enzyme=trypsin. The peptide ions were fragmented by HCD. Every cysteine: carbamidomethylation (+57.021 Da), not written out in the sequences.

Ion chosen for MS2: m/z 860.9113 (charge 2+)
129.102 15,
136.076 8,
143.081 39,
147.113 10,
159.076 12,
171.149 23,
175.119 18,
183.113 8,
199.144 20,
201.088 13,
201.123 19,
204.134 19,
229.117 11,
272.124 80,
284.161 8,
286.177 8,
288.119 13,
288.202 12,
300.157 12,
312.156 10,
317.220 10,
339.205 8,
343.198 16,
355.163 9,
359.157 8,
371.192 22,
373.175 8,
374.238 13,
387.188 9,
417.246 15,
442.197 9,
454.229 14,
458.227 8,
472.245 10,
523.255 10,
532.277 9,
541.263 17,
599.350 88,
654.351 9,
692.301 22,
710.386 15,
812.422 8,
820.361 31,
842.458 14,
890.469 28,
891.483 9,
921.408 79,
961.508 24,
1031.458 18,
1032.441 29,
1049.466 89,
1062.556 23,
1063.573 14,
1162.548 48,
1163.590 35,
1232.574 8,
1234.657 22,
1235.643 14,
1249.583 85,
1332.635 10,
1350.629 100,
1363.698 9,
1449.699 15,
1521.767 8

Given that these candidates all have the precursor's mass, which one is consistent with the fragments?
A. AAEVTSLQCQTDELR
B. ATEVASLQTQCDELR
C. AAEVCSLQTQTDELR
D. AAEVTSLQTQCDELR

The answer is D. Matched b and y ions stand at 14 for A, 11 for B, 9 for C and 16 for D.

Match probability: 0.99
Peak annotations:
y1	175.12
y2	288.20
y3	417.25
y4	532.28
y5	692.30
y6	820.36
y7	921.41
y8	1049.47
y9	1162.55
y10	1249.58
y11	1350.63
y12	1449.70
b2	143.08
b3	272.12
b4	371.19
b5	472.25
y8-18	1031.46
y8-17	1032.44
b5-18	454.23
b6-18	541.26
b7-18	654.35
a4	343.20
internal VT-18	183.11
internal AE	201.09
internal VT	201.12
internal EV	229.12
internal AEV	300.16
Likely interfering peptide: VVSAEATTAYQPQGLGK, charge 2, m/z 860.45; its peaks: y1 147.11, b2 199.14, y2 204.13, b3 286.18, y3 317.22, y4 374.24, y6 599.35, y8 890.47, y9 961.51, y10 1062.56